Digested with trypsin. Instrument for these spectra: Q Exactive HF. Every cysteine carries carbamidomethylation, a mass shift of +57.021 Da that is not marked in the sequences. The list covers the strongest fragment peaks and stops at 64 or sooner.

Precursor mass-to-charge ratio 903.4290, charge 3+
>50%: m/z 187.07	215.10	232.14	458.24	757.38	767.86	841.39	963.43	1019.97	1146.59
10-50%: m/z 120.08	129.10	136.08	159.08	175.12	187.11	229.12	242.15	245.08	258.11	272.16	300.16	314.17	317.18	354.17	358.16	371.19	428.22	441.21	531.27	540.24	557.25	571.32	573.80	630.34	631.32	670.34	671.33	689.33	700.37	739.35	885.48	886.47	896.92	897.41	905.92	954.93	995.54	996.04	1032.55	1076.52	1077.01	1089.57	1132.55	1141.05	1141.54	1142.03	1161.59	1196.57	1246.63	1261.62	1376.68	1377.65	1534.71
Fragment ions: 175.12 [y(1) +R], 232.14 [y(2) +G], 458.24 [y(4) +PE], 571.32 [y(5) +L], 700.37 [y(6) +E], 757.38 [y(7) +G], 885.48 [y(8) +K], 1032.55 [y(9) +F], 1089.57 [y(10) +G], 1146.59 [y(11) +G], 573.80 [y(11)²⁺], 1261.62 [y(12) +D], 631.32 [y(12)²⁺], 739.35 [y(14)²⁺ +TD], 1534.71 [y(15) +G], 767.86 [y(15)²⁺], 841.39 [y(16)²⁺ +F], 905.92 [y(17)²⁺ +E], 963.43 [y(18)²⁺ +D], 1019.97 [y(19)²⁺ +L], 1076.52 [y(20)²⁺ +L], 1141.05 [y(21)²⁺ +E], 187.07 [b(2) +DA], 300.16 [b(3) +L], 428.22 [b(4) +Q], 557.25 [b(5) +E], 670.34 [b(6) +L], 441.21 [y(4)-NH3], 896.92 [y(17)-H2O²⁺], 954.93 [y(18)-NH3²⁺], 540.24 [b(5)-NH3], 159.08 [a(2)], 272.16 [a(3)], 897.41 [prec-H2O³⁺], 229.12 [int. LD], 242.15 [int. LQ], 245.08 [int. DE], 258.11 [int. QE], 358.16 [int. LDE], 371.19 [int. LQE], 120.08 [immonium F]
Ranking:
1) DALQELLDEFGTDDGGFKGELPEGR (prob. 0.99)
Elemental formula: C117H178N30O44
Monoisotopic mass: 2707.2613 Da
Precursor error: +1.4 ppm
Intensity explained: 71%
Backbone bonds with an ion: 21 of 24
Neutral mass: 2707.265 Da
Order not shown by the fragments: D1-A2, T12-D13, P22-E23